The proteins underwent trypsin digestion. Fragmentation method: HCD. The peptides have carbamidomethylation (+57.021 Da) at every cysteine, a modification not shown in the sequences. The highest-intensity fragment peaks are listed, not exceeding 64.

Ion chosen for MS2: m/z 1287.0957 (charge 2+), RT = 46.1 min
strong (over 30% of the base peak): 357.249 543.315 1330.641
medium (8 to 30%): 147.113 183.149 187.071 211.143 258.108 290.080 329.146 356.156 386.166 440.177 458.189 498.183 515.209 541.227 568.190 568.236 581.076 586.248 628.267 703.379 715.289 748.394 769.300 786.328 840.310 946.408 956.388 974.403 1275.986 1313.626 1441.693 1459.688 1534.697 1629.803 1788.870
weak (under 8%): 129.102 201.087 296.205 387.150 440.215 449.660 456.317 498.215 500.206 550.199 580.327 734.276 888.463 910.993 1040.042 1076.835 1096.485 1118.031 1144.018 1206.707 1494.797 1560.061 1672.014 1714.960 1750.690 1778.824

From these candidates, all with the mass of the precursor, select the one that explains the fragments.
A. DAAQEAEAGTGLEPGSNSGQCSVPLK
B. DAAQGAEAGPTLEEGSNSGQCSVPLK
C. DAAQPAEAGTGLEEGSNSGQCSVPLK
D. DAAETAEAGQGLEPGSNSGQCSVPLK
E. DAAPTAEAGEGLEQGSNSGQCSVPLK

DAAQEAEAGTGLEPGSNSGQCSVPLK, option A. b and y ions matched to peaks: 15 for A, 8 for B, 8 for C, 11 for D and 7 for E.

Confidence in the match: 99%
Annotation: 147.113 -> y1, 357.249 -> y3, 456.317 -> y4, 703.379 -> y6, 888.463 -> y8, 1330.641 -> y13, 1459.688 -> y14, 1629.803 -> y16, 187.071 -> b2, 258.108 -> b3, 386.166 -> b4, 515.209 -> b5, 586.248 -> b6, 715.289 -> b7, 786.328 -> b8, 129.102 -> y1-H2O, 1313.626 -> y13-NH3, 498.183 -> b5-NH3, 568.236 -> b6-H2O, 769.300 -> b8-NH3, 1096.485 -> b12-H2O, 183.149 -> PL-CO internal, 201.087 -> EA internal, 211.143 -> PL internal, 329.146 -> AQE internal, 356.156 -> PGSN internal, 458.189 -> QEAE internal, 500.206 -> PGSNSG internal